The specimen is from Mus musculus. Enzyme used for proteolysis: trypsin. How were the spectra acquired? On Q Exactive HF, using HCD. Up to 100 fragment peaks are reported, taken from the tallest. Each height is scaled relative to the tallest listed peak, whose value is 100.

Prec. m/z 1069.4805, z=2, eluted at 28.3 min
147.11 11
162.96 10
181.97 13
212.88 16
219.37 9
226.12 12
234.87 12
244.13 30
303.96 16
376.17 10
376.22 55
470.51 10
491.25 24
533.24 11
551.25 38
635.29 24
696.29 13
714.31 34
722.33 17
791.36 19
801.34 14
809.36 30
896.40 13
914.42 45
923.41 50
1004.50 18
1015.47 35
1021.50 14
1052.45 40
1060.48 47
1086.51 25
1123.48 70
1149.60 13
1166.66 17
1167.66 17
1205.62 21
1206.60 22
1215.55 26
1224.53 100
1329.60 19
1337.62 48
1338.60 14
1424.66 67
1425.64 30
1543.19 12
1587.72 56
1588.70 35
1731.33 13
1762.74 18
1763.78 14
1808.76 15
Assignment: KDSGYYSLTAENSSGSDTQK
How sure: 99%
Could also be: -
Modified residues: none
Precursor mass error: +0.8 ppm
Intensity explained: 74%
Bonds covered: 14 of 19
Precursor neutral mass: 2136.946 Da
Residues whose order the peaks leave open: K1-D2, S3-Y5, G15-S16, T18-Q19
Fragment ions: y1 = 147.11, b2-H2O = 226.12, b2 = 244.13, y3 = 376.22, y4 = 491.25, b5-H2O = 533.24, b5 = 551.25, y6 = 635.29, b6-H2O = 696.29, b6 = 714.31, y7 = 722.33, y8-H2O = 791.36, b7 = 801.34, y8 = 809.36, b8-H2O = 896.40, b8 = 914.42, y9 = 923.41, b9 = 1015.47, y10 = 1052.45, p-H2O++ = 1060.48, b10 = 1086.51, y11 = 1123.48, b11 = 1215.55, y12 = 1224.53, b12 = 1329.60, y13 = 1337.62, y14 = 1424.66, y15 = 1587.72, b17 = 1762.74